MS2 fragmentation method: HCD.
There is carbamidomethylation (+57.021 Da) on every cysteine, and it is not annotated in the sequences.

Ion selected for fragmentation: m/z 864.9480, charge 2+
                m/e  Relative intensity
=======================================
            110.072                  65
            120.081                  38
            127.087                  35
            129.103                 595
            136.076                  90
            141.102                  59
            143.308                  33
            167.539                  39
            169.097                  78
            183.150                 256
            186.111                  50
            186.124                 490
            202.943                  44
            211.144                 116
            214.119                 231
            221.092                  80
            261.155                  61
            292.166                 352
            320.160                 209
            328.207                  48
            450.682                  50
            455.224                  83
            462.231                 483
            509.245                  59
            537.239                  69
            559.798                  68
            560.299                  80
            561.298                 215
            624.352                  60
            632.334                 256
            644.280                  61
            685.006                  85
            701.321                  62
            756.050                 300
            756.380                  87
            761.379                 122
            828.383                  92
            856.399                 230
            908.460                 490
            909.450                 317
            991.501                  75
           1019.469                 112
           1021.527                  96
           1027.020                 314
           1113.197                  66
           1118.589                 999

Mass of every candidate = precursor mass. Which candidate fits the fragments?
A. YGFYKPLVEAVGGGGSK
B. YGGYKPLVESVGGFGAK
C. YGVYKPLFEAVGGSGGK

Candidate C.

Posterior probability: 0.90
Marked peaks: 1118.589 [y12], 129.103 [y1-H2O], 908.460 [y10], 186.124 [y2-H2O], 462.231 [y6], 292.166 [a3], 632.334 [y8], 183.150 [internal PL-CO], 214.119 [internal VGG], 561.298 [y7], 320.160 [b3], 761.379 [y9], 211.144 [internal PL], 1021.527 [y11], 136.076 [Y immonium], 560.299 [y12++ isotope], 221.092 [b2], 559.798 [y12++], 261.155 [y3], 120.081 [F immonium]